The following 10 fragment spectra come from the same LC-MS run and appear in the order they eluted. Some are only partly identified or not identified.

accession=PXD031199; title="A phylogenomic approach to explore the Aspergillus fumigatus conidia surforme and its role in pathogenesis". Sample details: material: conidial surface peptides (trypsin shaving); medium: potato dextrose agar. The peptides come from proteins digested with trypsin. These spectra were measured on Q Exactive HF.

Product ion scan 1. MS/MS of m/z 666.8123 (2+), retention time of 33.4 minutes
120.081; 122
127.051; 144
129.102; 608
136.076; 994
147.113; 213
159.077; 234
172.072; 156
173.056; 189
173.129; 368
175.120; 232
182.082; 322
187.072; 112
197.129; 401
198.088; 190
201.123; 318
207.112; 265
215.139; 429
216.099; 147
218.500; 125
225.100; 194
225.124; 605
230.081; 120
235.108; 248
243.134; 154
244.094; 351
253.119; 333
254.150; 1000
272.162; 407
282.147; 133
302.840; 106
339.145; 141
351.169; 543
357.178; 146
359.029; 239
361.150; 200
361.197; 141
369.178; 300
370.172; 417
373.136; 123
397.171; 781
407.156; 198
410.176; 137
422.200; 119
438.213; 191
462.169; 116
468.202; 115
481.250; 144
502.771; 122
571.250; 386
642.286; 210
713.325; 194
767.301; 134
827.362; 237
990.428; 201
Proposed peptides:
  ASLAYNAAGGSHVD 99%
Intensity explained: 30% | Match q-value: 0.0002 | Observed mass: 1331.610 Da | Termini: one end was not made by the enzyme
Fragment matches:
120.081; 122 = ?
127.051; 144 = ?
129.102; 608 = ?
136.076; 994 = immonium Y
147.113; 213 = ?
159.077; 234 = b2
172.072; 156 = ?
173.056; 189 = ?
173.129; 368 = ?
175.120; 232 = ?
182.082; 322 = ?
187.072; 112 = ?
197.129; 401 = ?
198.088; 190 = ?
201.123; 318 = ?
207.112; 265 = ?
215.139; 429 = ?
216.099; 147 = ?
218.500; 125 = ?
225.100; 194 = ?
225.124; 605 = ?
230.081; 120 = ?
235.108; 248 = ?
243.134; 154 = ?
244.094; 351 = ?
253.119; 333 = ?
254.150; 1000 = b3-H2O
272.162; 407 = b3
282.147; 133 = ?
302.840; 106 = ?
339.145; 141 = GGSH internal
351.169; 543 = ?
357.178; 146 = ?
359.029; 239 = ?
361.150; 200 = ?
361.197; 141 = ?
369.178; 300 = ?
370.172; 417 = y3
373.136; 123 = ?
397.171; 781 = ?
407.156; 198 = ?
410.176; 137 = ?
422.200; 119 = ?
438.213; 191 = ?
462.169; 116 = ?
468.202; 115 = ?
481.250; 144 = ?
502.771; 122 = ?
571.250; 386 = y6
642.286; 210 = y7
713.325; 194 = y8
767.301; 134 = ?
827.362; 237 = y9
990.428; 201 = y10

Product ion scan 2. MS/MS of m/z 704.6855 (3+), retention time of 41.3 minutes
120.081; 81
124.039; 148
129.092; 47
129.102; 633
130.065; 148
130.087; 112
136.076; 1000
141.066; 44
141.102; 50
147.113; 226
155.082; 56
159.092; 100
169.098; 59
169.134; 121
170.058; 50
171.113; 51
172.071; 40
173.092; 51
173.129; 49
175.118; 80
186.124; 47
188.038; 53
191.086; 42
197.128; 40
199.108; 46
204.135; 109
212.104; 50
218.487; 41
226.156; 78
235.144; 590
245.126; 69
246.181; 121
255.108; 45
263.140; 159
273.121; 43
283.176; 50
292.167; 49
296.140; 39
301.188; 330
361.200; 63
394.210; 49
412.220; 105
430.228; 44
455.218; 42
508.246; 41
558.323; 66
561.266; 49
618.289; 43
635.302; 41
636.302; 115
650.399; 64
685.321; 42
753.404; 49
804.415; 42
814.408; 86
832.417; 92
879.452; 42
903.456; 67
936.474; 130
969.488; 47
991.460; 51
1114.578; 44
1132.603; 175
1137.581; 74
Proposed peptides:
  YVGTNGGLM[Oxidation]APVGGTYKEPGK 99%
Intensity explained: 67% | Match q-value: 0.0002 | Observed mass: 2111.035 Da | Termini: one end was not made by the enzyme
Fragment matches:
120.081; 81 = ?
124.039; 148 = ?
129.092; 47 = ?
129.102; 633 = y1-H2O
130.065; 148 = ?
130.087; 112 = y1-NH3
136.076; 1000 = immonium Y
141.066; 44 = ?
141.102; 50 = AP-CO internal
147.113; 226 = y1
155.082; 56 = PG internal
159.092; 100 = ?
169.098; 59 = AP internal
169.134; 121 = PV-CO internal
170.058; 50 = ?
171.113; 51 = GL internal
172.071; 40 = NG internal
173.092; 51 = ?
173.129; 49 = ?
175.118; 80 = ?
186.124; 47 = y2-H2O
188.038; 53 = ?
191.086; 42 = ?
197.128; 40 = PV internal
199.108; 46 = ?
204.135; 109 = y2
212.104; 50 = ?
218.487; 41 = ?
226.156; 78 = ?
235.144; 590 = a2
245.126; 69 = b2-H2O
246.181; 121 = ?
255.108; 45 = GTN-H2O internal
263.140; 159 = b2
273.121; 43 = GTN internal
283.176; 50 = y3-H2O
292.167; 49 = a3
296.140; 39 = ?
301.188; 330 = y3
361.200; 63 = y6++
394.210; 49 = ?
412.220; 105 = y4-H2O
430.228; 44 = y4
455.218; 42 = ?
508.246; 41 = ?
558.323; 66 = y5
561.266; 49 = ?
618.289; 43 = ?
635.302; 41 = ?
636.302; 115 = ?
650.399; 64 = ?
685.321; 42 = ?
753.404; 49 = ?
804.415; 42 = y7-H2O
814.408; 86 = ?
832.417; 92 = ?
879.452; 42 = y8
903.456; 67 = ?
936.474; 130 = y9
969.488; 47 = ?
991.460; 51 = ?
1114.578; 44 = y11-H2O
1132.603; 175 = y11
1137.581; 74 = ?

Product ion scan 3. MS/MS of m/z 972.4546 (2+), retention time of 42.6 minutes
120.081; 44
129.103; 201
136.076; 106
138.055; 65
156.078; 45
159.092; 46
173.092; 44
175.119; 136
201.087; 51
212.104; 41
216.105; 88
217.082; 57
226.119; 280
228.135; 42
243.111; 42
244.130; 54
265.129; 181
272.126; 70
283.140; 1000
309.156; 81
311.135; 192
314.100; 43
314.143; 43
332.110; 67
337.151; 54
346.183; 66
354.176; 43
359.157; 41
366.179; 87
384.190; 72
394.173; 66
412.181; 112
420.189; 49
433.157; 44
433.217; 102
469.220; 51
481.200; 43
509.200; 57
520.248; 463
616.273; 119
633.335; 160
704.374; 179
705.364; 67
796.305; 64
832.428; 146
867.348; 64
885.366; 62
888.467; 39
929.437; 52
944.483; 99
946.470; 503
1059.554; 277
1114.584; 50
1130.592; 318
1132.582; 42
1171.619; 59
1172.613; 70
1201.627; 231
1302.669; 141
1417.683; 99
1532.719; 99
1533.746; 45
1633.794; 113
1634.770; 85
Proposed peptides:
  GD[Dehydrated]GVTDDTAAINQAISSGNR 85%
  other 15%
Intensity explained: 73% | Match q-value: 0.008 | Observed mass: 1942.895 Da
Fragment matches:
120.081; 44 = ?
129.103; 201 = ?
136.076; 106 = ?
138.055; 65 = ?
156.078; 45 = ?
159.092; 46 = ?
173.092; 44 = TA internal
175.119; 136 = y1
201.087; 51 = ?
212.104; 41 = ?
216.105; 88 = ?
217.082; 57 = TD internal
226.119; 280 = TAA-H2O internal
228.135; 42 = IN internal
243.111; 42 = NQ internal
244.130; 54 = TAA internal
265.129; 181 = ?
272.126; 70 = ?
283.140; 1000 = a4
309.156; 81 = ?
311.135; 192 = b4
314.100; 43 = TDD-H2O internal
314.143; 43 = NQA internal
332.110; 67 = TDD internal
337.151; 54 = ?
346.183; 66 = y3
354.176; 43 = ?
359.157; 41 = DTAA internal
366.179; 87 = ?
384.190; 72 = a5
394.173; 66 = b5-H2O
412.181; 112 = b5
420.189; 49 = ?
433.157; 44 = TDDT internal
433.217; 102 = y4
469.220; 51 = ?
481.200; 43 = ?
509.200; 57 = b6-H2O
520.248; 463 = y5
616.273; 119 = ?
633.335; 160 = y6
704.374; 179 = y7
705.364; 67 = ?
796.305; 64 = b9-H2O
832.428; 146 = y8
867.348; 64 = b10-H2O
885.366; 62 = b10
888.467; 39 = ?
929.437; 52 = y9-NH3
944.483; 99 = ?
946.470; 503 = y9
1059.554; 277 = y10
1114.584; 50 = ?
1130.592; 318 = y11
1132.582; 42 = ?
1171.619; 59 = ?
1172.613; 70 = ?
1201.627; 231 = y12
1302.669; 141 = y13
1417.683; 99 = y14
1532.719; 99 = y15
1533.746; 45 = ?
1633.794; 113 = y16
1634.770; 85 = ?

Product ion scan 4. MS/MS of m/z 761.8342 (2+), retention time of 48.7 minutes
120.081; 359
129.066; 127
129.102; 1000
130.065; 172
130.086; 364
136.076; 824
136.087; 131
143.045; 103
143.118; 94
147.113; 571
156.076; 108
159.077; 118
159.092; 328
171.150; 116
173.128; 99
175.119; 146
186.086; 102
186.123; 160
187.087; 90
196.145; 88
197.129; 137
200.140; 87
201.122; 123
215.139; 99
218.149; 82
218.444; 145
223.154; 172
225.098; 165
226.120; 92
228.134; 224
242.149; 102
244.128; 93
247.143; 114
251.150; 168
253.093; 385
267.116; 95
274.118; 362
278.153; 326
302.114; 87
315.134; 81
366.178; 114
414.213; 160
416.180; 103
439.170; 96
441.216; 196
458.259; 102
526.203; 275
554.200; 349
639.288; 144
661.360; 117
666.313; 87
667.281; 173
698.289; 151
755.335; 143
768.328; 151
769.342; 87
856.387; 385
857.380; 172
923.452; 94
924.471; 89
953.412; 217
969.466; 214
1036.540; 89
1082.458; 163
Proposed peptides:
  DWDHLTGQEYMK 99%
Intensity explained: 65% | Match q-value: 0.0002 | Observed mass: 1521.654 Da | Termini: one end was not made by the enzyme
Fragment matches:
120.081; 359 = ?
129.066; 127 = ?
129.102; 1000 = y1-H2O
130.065; 172 = ?
130.086; 364 = y1-NH3
136.076; 824 = immonium Y
136.087; 131 = ?
143.045; 103 = ?
143.118; 94 = ?
147.113; 571 = y1
156.076; 108 = ?
159.077; 118 = TG internal
159.092; 328 = immonium W
171.150; 116 = ?
173.128; 99 = ?
175.119; 146 = ?
186.086; 102 = GQ internal
186.123; 160 = ?
187.087; 90 = ?
196.145; 88 = ?
197.129; 137 = LT-H2O internal
200.140; 87 = ?
201.122; 123 = ?
215.139; 99 = LT internal
218.149; 82 = ?
218.444; 145 = ?
223.154; 172 = HL-CO internal
225.098; 165 = DH-CO internal
226.120; 92 = ?
228.134; 224 = ?
242.149; 102 = ?
244.128; 93 = ?
247.143; 114 = ?
251.150; 168 = HL internal
253.093; 385 = DH internal
267.116; 95 = ?
274.118; 362 = a2
278.153; 326 = y2
302.114; 87 = b2
315.134; 81 = ?
366.178; 114 = DHL internal
414.213; 160 = ?
416.180; 103 = TGQE internal
439.170; 96 = WDH internal
441.216; 196 = y3
458.259; 102 = ?
526.203; 275 = a4
554.200; 349 = b4
639.288; 144 = a5
661.360; 117 = ?
666.313; 87 = ?
667.281; 173 = b5
698.289; 151 = ?
755.335; 143 = y6
768.328; 151 = b6
769.342; 87 = ?
856.387; 385 = y7
857.380; 172 = ?
923.452; 94 = ?
924.471; 89 = ?
953.412; 217 = b8
969.466; 214 = y8
1036.540; 89 = ?
1082.458; 163 = b9

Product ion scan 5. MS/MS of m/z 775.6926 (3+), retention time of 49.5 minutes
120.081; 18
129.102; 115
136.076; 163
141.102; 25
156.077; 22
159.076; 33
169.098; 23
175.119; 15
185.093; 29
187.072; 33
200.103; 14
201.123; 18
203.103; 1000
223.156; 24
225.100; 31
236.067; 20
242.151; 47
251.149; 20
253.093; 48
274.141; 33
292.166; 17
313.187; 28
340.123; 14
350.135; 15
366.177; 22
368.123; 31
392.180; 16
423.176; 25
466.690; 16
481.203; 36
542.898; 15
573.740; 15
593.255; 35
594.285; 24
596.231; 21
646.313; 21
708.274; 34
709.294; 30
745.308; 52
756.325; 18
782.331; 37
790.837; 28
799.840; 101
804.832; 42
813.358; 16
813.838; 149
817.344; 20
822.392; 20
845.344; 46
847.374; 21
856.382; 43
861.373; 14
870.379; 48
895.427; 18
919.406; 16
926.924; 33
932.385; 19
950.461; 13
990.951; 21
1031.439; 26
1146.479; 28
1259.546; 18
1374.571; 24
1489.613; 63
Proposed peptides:
  DAYKDDHSVDIDDHILQAAPS 99%
Intensity explained: 78% | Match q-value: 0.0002 | Observed mass: 2324.056 Da | Termini: one end was not made by the enzyme
Fragment matches:
120.081; 18 = ?
129.102; 115 = ?
136.076; 163 = immonium Y
141.102; 25 = AP-CO internal
156.077; 22 = ?
159.076; 33 = a2
169.098; 23 = AP internal
175.119; 15 = ?
185.093; 29 = y2-H2O
187.072; 33 = b2
200.103; 14 = QA internal
201.123; 18 = ?
203.103; 1000 = y2
223.156; 24 = HI-CO internal
225.100; 31 = HS internal
236.067; 20 = ?
242.151; 47 = LQ internal
251.149; 20 = HI internal
253.093; 48 = DH internal
274.141; 33 = y3
292.166; 17 = YK internal
313.187; 28 = LQA internal
340.123; 14 = DHS internal
350.135; 15 = b3
366.177; 22 = DHI internal
368.123; 31 = DDH internal
392.180; 16 = ?
423.176; 25 = b7++
466.690; 16 = b8++
481.203; 36 = IDDH internal
542.898; 15 = ?
573.740; 15 = b10++
593.255; 35 = b5
594.285; 24 = ?
596.231; 21 = ?
646.313; 21 = ?
708.274; 34 = b6
709.294; 30 = ?
745.308; 52 = b13++
756.325; 18 = ?
782.331; 37 = ?
790.837; 28 = ?
799.840; 101 = ?
804.832; 42 = b14-H2O++
813.358; 16 = ?
813.838; 149 = b14++
817.344; 20 = a7
822.392; 20 = ?
845.344; 46 = b7
847.374; 21 = ?
856.382; 43 = ?
861.373; 14 = b15-H2O++
870.379; 48 = b15++
895.427; 18 = ?
919.406; 16 = ?
926.924; 33 = b16++
932.385; 19 = b8
950.461; 13 = ?
990.951; 21 = b17++
1031.439; 26 = b9
1146.479; 28 = b10
1259.546; 18 = b11
1374.571; 24 = b12
1489.613; 63 = b13

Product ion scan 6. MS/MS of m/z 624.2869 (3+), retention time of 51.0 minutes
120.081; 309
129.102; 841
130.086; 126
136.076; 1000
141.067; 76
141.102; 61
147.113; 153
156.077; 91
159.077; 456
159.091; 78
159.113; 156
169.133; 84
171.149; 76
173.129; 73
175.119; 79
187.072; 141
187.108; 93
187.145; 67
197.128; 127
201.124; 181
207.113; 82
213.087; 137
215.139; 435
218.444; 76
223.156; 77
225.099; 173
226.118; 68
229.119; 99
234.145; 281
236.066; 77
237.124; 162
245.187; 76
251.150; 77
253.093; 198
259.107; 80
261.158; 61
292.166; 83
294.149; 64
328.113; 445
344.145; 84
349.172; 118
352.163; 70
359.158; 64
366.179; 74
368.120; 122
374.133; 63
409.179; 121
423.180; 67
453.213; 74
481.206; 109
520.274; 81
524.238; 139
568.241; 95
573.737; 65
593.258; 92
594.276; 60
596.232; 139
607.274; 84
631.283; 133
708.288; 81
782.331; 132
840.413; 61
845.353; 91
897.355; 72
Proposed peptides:
  DAYKDDHSVDIDDHIL 80%
  other 20%
Observed mass: 1869.839 Da
Fragment matches:
120.081; 309 = ?
129.102; 841 = ?
130.086; 126 = ?
136.076; 1000 = immonium Y
141.067; 76 = ?
141.102; 61 = ?
147.113; 153 = ?
156.077; 91 = ?
159.077; 456 = a2
159.091; 78 = ?
159.113; 156 = ?
169.133; 84 = ?
171.149; 76 = ?
173.129; 73 = ?
175.119; 79 = ?
187.072; 141 = b2
187.108; 93 = ?
187.145; 67 = ?
197.128; 127 = ?
201.124; 181 = ?
207.113; 82 = ?
213.087; 137 = ?
215.139; 435 = ?
218.444; 76 = ?
223.156; 77 = ?
225.099; 173 = ?
226.118; 68 = ?
229.119; 99 = ?
234.145; 281 = ?
236.066; 77 = ?
237.124; 162 = ?
245.187; 76 = y2
251.150; 77 = ?
253.093; 198 = ?
259.107; 80 = ?
261.158; 61 = ?
292.166; 83 = ?
294.149; 64 = ?
328.113; 445 = ?
344.145; 84 = DID internal
349.172; 118 = ?
352.163; 70 = ?
359.158; 64 = KDD internal
366.179; 74 = DHI internal
368.120; 122 = DDH internal
374.133; 63 = ?
409.179; 121 = ?
423.180; 67 = b7++
453.213; 74 = ?
481.206; 109 = IDDH internal
520.274; 81 = ?
524.238; 139 = ?
568.241; 95 = ?
573.737; 65 = b10++
593.258; 92 = b5
594.276; 60 = ?
596.232; 139 = ?
607.274; 84 = ?
631.283; 133 = ?
708.288; 81 = b6
782.331; 132 = ?
840.413; 61 = y7
845.353; 91 = b7
897.355; 72 = ?

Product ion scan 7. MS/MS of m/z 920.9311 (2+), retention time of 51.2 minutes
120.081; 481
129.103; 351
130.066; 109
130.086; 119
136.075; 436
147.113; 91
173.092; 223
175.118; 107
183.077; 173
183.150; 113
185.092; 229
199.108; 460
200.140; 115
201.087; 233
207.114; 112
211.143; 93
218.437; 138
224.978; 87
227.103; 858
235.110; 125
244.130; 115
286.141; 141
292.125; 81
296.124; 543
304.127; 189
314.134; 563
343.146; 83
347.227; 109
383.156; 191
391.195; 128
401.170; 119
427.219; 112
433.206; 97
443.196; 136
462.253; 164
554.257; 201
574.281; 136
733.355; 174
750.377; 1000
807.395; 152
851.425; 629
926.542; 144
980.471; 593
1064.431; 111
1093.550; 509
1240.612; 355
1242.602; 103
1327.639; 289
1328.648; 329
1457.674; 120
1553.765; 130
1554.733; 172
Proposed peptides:
  EASPESFLETPVYRDT 99%
Intensity explained: 69% | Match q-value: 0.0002 | Observed mass: 1839.848 Da | Termini: one end was not made by the enzyme
Fragment matches:
120.081; 481 = immonium F
129.103; 351 = ?
130.066; 109 = ?
130.086; 119 = ?
136.075; 436 = immonium Y
147.113; 91 = ?
173.092; 223 = a2
175.118; 107 = ?
183.077; 173 = b2-H2O
183.150; 113 = ?
185.092; 229 = SP internal
199.108; 460 = TP internal
200.140; 115 = ?
201.087; 233 = b2
207.114; 112 = ?
211.143; 93 = ?
218.437; 138 = ?
224.978; 87 = ?
227.103; 858 = PE internal
235.110; 125 = ?
244.130; 115 = ?
286.141; 141 = ?
292.125; 81 = ?
296.124; 543 = SPE-H2O internal
304.127; 189 = ?
314.134; 563 = SPE internal
343.146; 83 = ?
347.227; 109 = ?
383.156; 191 = ?
391.195; 128 = y3
401.170; 119 = ?
427.219; 112 = ETPV internal
433.206; 97 = ?
443.196; 136 = ?
462.253; 164 = ?
554.257; 201 = y4
574.281; 136 = ?
733.355; 174 = y6-NH3
750.377; 1000 = y6
807.395; 152 = ?
851.425; 629 = y7
926.542; 144 = ?
980.471; 593 = y8
1064.431; 111 = ?
1093.550; 509 = y9
1240.612; 355 = y10
1242.602; 103 = ?
1327.639; 289 = y11
1328.648; 329 = y11 iso1
1457.674; 120 = ?
1553.765; 130 = y13
1554.733; 172 = ?

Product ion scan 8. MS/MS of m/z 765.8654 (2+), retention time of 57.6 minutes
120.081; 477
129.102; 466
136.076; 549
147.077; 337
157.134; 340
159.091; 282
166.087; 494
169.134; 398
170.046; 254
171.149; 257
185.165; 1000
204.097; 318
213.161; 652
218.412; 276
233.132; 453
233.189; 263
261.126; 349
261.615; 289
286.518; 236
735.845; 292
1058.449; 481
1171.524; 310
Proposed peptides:
  LVM[Oxidation]LSDWDHLTGQ 80%
  other 20%
Observed mass: 1529.716 Da
Fragment matches:
120.081; 477 = ?
129.102; 466 = ?
136.076; 549 = ?
147.077; 337 = y1
157.134; 340 = ?
159.091; 282 = immonium W
166.087; 494 = ?
169.134; 398 = ?
170.046; 254 = ?
171.149; 257 = ?
185.165; 1000 = a2
204.097; 318 = y2
213.161; 652 = b2
218.412; 276 = ?
233.132; 453 = ?
233.189; 263 = ?
261.126; 349 = ?
261.615; 289 = ?
286.518; 236 = ?
735.845; 292 = ?
1058.449; 481 = y9
1171.524; 310 = y10

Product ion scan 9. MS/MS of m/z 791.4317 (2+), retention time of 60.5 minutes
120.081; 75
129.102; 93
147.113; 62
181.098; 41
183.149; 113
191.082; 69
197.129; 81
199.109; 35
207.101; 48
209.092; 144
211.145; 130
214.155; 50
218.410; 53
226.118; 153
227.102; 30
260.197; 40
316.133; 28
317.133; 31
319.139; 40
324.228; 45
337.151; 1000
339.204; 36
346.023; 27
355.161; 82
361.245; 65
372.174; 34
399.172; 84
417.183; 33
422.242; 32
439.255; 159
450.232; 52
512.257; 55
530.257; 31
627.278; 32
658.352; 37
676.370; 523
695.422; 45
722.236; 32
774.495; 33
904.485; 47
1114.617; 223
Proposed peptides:
  EPQLPLLDPSMTIK 99%
Intensity explained: 78% | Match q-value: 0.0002 | Observed mass: 1580.849 Da | Termini: one end was not made by the enzyme
Fragment matches:
120.081; 75 = ?
129.102; 93 = y1-H2O
147.113; 62 = y1
181.098; 41 = ?
183.149; 113 = LP-CO internal
191.082; 69 = ?
197.129; 81 = ?
199.109; 35 = a2
207.101; 48 = ?
209.092; 144 = b2-H2O
211.145; 130 = LP internal
214.155; 50 = ?
218.410; 53 = ?
226.118; 153 = PQ internal
227.102; 30 = b2
260.197; 40 = y2
316.133; 28 = PSM internal
317.133; 31 = ?
319.139; 40 = ?
324.228; 45 = LPL internal
337.151; 1000 = b3-H2O
339.204; 36 = PQL internal
346.023; 27 = ?
355.161; 82 = b3
361.245; 65 = y3
372.174; 34 = ?
399.172; 84 = ?
417.183; 33 = PSMT internal
422.242; 32 = ?
439.255; 159 = PLLD internal
450.232; 52 = b4-H2O
512.257; 55 = ?
530.257; 31 = ?
627.278; 32 = ?
658.352; 37 = y6-H2O
676.370; 523 = y6
695.422; 45 = ?
722.236; 32 = ?
774.495; 33 = ?
904.485; 47 = y8
1114.617; 223 = y10

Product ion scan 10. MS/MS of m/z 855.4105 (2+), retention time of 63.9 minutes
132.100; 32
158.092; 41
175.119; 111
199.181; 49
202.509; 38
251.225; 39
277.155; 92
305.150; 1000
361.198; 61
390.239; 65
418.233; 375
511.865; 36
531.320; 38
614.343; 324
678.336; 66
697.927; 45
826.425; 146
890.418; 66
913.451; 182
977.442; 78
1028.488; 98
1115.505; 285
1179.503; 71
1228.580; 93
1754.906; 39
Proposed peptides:
  [Formyl]-YLLISDSPDGM[Oxidation]IWR 90%
Intensity explained: 87% | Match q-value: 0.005 | Observed mass: 1708.806 Da
Fragment matches:
132.100; 32 = ?
158.092; 41 = y1-NH3
175.119; 111 = y1
199.181; 49 = ?
202.509; 38 = ?
251.225; 39 = ?
277.155; 92 = a2
305.150; 1000 = b2
361.198; 61 = y2
390.239; 65 = a3
418.233; 375 = b3
511.865; 36 = ?
531.320; 38 = b4
614.343; 324 = y5-CH4SO
678.336; 66 = y5
697.927; 45 = ?
826.425; 146 = y7-CH4SO
890.418; 66 = y7
913.451; 182 = y8-CH4SO
977.442; 78 = y8
1028.488; 98 = ?
1115.505; 285 = y10-CH4SO
1179.503; 71 = y10
1228.580; 93 = ?
1754.906; 39 = ?